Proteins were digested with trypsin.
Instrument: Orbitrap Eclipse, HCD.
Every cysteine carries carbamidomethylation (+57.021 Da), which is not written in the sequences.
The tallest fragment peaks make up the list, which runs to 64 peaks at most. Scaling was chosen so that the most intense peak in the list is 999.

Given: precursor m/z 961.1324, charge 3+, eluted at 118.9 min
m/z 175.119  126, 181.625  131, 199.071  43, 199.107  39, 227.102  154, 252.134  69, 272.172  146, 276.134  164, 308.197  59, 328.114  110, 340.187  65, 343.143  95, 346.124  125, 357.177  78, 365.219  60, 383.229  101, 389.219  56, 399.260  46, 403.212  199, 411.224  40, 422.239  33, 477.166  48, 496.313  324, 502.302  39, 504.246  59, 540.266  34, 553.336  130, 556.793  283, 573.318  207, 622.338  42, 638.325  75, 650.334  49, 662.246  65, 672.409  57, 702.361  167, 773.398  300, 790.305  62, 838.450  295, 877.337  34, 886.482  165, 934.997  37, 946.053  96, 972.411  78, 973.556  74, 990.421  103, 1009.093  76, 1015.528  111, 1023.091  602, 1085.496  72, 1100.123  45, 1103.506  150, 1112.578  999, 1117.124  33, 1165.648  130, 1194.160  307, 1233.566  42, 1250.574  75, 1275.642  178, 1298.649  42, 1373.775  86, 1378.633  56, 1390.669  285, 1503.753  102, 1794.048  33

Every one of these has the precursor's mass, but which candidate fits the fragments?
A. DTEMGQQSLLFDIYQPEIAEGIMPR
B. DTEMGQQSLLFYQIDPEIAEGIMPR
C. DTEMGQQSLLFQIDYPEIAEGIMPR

DTEMGQQSLLFQIDYPEIAEGIMPR, labeled C. b and y ion matches: 18 for A, 18 for B and 23 for C.

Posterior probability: 99%
Peak assignments:
175.119  y(1)
199.071  b(2)-H2O
199.107  internal PE-CO
227.102  internal PE
272.172  y(2)
276.134  internal FQ
328.114  b(3)-H2O
340.187  internal PEI
346.124  b(3)
357.177  internal QID
389.219  internal LFQ
403.212  y(3)
411.224  internal PEIA
477.166  b(4)
502.302  internal LLFQ
504.246  internal FQID
540.266  internal PEIAE
556.793  y(10)(2+)
573.318  y(5)
638.325  y(11)(2+)
662.246  b(6)
702.361  y(6)
773.398  y(7)
790.305  b(7)
877.337  b(8)
886.482  y(8)
972.411  b(9)-H2O
990.421  b(9)
1015.528  y(9)
1085.496  b(10)-H2O
1103.506  b(10)
1112.578  y(10)
1250.574  b(11)
1275.642  y(11)
1378.633  b(12)
1390.669  y(12)
1503.753  y(13)